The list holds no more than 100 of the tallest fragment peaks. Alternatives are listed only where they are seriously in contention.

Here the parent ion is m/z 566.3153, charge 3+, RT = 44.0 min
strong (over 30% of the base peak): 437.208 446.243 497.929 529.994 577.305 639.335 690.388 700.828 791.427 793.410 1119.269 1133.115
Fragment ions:
y5 577.305
y6 +L 690.388
y7 +T 791.427
b6 639.335
b8 +PG 793.410
b4-18 437.208
Putative IDs:
1) EPLDIAPGITLMDALK, 90%
Molecular formula: C76H129N17O24S; Mass error: +7.3 ppm; Backbone bonds with an ion: 5 of 15; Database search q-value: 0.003; Residues the ladder does not order: E1-A6, P7-G8, M12-K16

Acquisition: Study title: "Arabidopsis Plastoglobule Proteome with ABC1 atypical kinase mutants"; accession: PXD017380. The sample derives from Arabidopsis thaliana. The sample: strain: Col-0; time: 2.5 weeks growth; medium: soil, 16 hour photoperiod. Protease: trypsin. Spectra were acquired on Q Exactive.